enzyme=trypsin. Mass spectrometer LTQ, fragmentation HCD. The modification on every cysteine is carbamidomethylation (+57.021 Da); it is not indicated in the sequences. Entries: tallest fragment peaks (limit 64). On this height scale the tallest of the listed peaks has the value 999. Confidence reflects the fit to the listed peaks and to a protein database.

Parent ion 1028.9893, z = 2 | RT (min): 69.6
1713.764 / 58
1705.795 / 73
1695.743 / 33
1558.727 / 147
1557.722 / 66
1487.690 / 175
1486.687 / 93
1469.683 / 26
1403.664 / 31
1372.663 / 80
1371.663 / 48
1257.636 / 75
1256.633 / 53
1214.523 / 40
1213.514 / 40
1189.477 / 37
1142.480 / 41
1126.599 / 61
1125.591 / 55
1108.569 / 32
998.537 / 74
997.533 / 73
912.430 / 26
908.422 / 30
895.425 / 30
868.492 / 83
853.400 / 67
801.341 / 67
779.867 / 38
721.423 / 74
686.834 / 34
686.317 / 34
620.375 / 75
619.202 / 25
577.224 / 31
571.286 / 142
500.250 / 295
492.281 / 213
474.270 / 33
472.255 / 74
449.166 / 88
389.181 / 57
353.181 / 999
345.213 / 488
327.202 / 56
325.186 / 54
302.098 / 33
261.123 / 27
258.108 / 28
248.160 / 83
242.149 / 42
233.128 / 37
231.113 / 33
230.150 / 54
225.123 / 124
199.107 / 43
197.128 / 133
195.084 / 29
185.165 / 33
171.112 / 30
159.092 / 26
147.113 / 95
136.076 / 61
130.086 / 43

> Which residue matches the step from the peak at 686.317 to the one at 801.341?
Observed difference: 115.024. Matching residue: aspartate (D). Residue mass: 115.027.

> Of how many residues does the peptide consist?
The peptide is 17 residues long.

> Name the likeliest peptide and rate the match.
[Gln->pyro-Glu]-QIQFADDMQEFTKFPTK
Match confidence: 99%

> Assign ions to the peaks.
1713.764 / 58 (?)
1705.795 / 73 (?)
1695.743 / 33 (b14-NH3)
1558.727 / 147 (?)
1557.722 / 66 (y13)
1487.690 / 175 (?)
1486.687 / 93 (y12)
1469.683 / 26 (?)
1403.664 / 31 (?)
1372.663 / 80 (y11 13C)
1371.663 / 48 (y11)
1257.636 / 75 (y10 13C)
1256.633 / 53 (y10)
1214.523 / 40 (?)
1213.514 / 40 (?)
1189.477 / 37 (b10)
1142.480 / 41 (?)
1126.599 / 61 (y9 13C)
1125.591 / 55 (y9)
1108.569 / 32 (y9-NH3)
998.537 / 74 (y8 13C)
997.533 / 73 (y8)
912.430 / 26 (?)
908.422 / 30 (y15-NH3(2+))
895.425 / 30 (?)
868.492 / 83 (y7)
853.400 / 67 (?)
801.341 / 67 (b7)
779.867 / 38 (?)
721.423 / 74 (y6)
686.834 / 34 (?)
686.317 / 34 (b6)
620.375 / 75 (y5)
619.202 / 25 (?)
577.224 / 31 (?)
571.286 / 142 (b5)
500.250 / 295 (b4)
492.281 / 213 (y4)
474.270 / 33 (y4-H2O)
472.255 / 74 (a4)
449.166 / 88 (int. FADD)
389.181 / 57 (?)
353.181 / 999 (b3)
345.213 / 488 (y3)
327.202 / 56 (y3-H2O)
325.186 / 54 (a3)
302.098 / 33 (int. ADD)
261.123 / 27 (?)
258.108 / 28 (int. QE)
248.160 / 83 (y2)
242.149 / 42 (int. IQ)
233.128 / 37 (?)
231.113 / 33 (?)
230.150 / 54 (y2-H2O)
225.123 / 124 (b2)
199.107 / 43 (int. PT)
197.128 / 133 (a2)
195.084 / 29 (?)
185.165 / 33 (?)
171.112 / 30 (int. PT-CO)
159.092 / 26 (?)
147.113 / 95 (y1)
136.076 / 61 (?)
130.086 / 43 (y1-NH3)

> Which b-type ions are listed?
b2, b3, b4, b5, b6, b7 and b10.

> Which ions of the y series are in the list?
y1, y2, y3, y4, y5, y6, y7, y8, y9, y10, y11, y12 and y13.

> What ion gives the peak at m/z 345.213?
m/z 345.213 represents y3, namely the last 3 residues (PTK), charge 1+.